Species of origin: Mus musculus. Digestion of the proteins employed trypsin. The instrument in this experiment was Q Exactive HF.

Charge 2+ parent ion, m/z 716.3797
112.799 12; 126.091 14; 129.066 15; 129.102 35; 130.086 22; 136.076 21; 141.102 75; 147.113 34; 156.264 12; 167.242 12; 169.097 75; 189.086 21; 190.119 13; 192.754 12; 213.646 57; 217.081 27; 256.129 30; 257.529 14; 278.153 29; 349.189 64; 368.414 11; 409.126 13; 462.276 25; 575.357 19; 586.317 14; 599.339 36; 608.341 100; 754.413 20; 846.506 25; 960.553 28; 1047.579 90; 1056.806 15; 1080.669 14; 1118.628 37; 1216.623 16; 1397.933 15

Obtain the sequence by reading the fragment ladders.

The precursor appears at m/z 716.3797 with charge 2+; its neutral mass is 1430.745 Da.

y series (read from the C-terminus; start 19.018, water plus a proton):
y1 147.113: +128.095 = K
y2 278.153: +131.040 = M
y3 349.189: +71.036 = A
y4 462.276: +113.087 = L/I
y5 575.357: +113.081 = L/I
y? 846.506: +271.149 = an unassigned stretch
y? 960.553: +114.047 = N
y? 1047.579: +87.026 = S
y? 1118.628: +71.049 = A
Difference between MH+ and the last y ion: 313.12 = an unassigned stretch

Result: <gap 313.12>ASN<gap 271.149>LLAMK, incomplete where a mass is shown. Any L could be I.

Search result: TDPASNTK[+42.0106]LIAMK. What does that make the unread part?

TDP accounts for the 313.12 gap (calc. 313.127).
TK[+42.0106] accounts for the 271.149 gap (calc. 271.153).
The peptide's calculated mass is 1430.744 Da.

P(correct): 0.99
Annotation:
y11++	608.34
y9	1047.58
int PA	169.10
int PA-CO	141.10
y3	349.19
y10	1118.63
y11-H2O++	599.34
y1-H2O	129.10
y1	147.11
int PAS	256.13
y2	278.15
y8	960.55
b2	217.08
y4	462.28
y7	846.51
y1-NH3	130.09
a2	189.09
y5	575.36
imm K(ac)-NH3	126.09